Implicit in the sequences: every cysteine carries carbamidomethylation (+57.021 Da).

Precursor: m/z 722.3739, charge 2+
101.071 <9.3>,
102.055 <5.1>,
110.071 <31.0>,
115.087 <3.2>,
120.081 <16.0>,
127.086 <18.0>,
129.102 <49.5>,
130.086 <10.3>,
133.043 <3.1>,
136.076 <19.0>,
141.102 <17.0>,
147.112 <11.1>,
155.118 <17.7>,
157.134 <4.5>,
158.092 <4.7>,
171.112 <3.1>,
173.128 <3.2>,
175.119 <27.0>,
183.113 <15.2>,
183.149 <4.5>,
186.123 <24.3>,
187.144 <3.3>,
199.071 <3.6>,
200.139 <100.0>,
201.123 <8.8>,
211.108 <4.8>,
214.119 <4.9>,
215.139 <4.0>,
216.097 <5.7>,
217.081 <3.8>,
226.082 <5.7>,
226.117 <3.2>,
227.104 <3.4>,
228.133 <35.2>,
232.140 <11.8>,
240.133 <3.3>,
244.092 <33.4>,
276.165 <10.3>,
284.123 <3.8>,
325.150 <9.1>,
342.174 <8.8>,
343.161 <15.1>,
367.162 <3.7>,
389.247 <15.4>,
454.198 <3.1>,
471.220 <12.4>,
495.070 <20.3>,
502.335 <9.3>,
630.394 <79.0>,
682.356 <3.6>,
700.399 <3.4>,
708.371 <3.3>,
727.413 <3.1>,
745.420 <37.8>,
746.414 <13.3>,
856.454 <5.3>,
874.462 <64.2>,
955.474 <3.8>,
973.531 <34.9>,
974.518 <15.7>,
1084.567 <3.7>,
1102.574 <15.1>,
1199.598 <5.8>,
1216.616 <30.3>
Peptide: NINEVEN[Deamidated]QILTR - confident
Error: -2.3 ppm
Matched intensity: 62%
Bonds covered: 10 of 11
Protein match: F-actin cross-linking protein (DPMN_090261, A0A9D4KXE1)
Position in protein: 725-736
Protein's organism: Dreissena polymorpha
Observed mass: 1442.733 Da
Fragment matches: y1 +R at 175.119, y2 +T at 276.165, y3 +L at 389.247, y4 +I at 502.335, y5 +Q at 630.394, y6 +N[Deamidated] at 745.420, y7 +E at 874.462, y8 +V at 973.531, y9 +E at 1102.574, y10 +N at 1216.616, b2 +NI at 228.133, b3 +N at 342.174, b4 +E at 471.220, y1-17 at 158.092, y6-18 at 727.413, y7-18 at 856.454, y9-18 at 1084.567, y10-17 at 1199.598, b2-17 at 211.108, b3-17 at 325.150, a2 at 200.139, internal LT-28 at 187.144, internal LT at 215.139, internal NE-28 at 216.097, internal NE-18 at 226.082, internal NE at 244.092, internal NEV at 343.161, imm Q at 101.071, imm E at 102.055

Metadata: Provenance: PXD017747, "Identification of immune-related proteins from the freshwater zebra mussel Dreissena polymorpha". Species sampled: Dreissena polymorpha. Protein cleavage by trypsin. Instrument used: Q Exactive HF.